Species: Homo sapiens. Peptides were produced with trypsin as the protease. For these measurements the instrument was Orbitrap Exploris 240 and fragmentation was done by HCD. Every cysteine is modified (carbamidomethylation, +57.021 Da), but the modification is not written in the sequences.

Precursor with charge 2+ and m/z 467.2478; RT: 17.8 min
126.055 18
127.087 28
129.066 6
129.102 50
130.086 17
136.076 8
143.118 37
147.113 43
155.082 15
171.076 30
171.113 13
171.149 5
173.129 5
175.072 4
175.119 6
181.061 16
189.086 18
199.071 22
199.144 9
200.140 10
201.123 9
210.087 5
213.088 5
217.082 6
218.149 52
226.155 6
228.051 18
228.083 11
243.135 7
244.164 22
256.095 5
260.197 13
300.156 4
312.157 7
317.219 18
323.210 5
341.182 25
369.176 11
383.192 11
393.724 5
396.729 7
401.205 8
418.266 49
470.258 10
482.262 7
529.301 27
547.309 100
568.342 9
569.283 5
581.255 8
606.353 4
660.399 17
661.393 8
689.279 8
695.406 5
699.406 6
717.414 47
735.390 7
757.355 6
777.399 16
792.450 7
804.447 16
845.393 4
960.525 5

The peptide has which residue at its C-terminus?
Lysine, i.e. K.

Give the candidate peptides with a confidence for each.
ESGLETVAK (confidence 99%)

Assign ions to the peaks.
y5 (547.31) | y2 (218.15) | y1-H2O (129.10) | y4 (418.27) | y7 (717.41) | y1 (147.11) | internal GL-CO (143.12) | y5-H2O (529.30) | b2-H2O (199.07) | a2 (189.09) | y3 (317.22) | y1-NH3 (130.09) | y6 (660.40) | y8 (804.45) | internal GL (171.11) | b4-H2O (369.18) | y2-H2O (200.14) | y2-NH3 (201.12) | internal GLET (401.21) | internal LE (243.14) | b2 (217.08) | y7-H2O (699.41) | y8-H2O++ (393.72) | b3-H2O (256.10) | internal GLE (300.16)

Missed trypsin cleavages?
No missed sites.

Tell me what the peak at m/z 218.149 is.
Identity of m/z 218.149: y2 - the last 2 residues (AK), charge 1+.

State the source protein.
Glucose-6-phosphate exchanger SLC37A2 (SLC37A2, Q8TED4), residues 266 to 274.

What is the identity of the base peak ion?
Ion: y5. m/z: 547.309. Corresponds to the last 5 residues (ETVAK), charge 1+.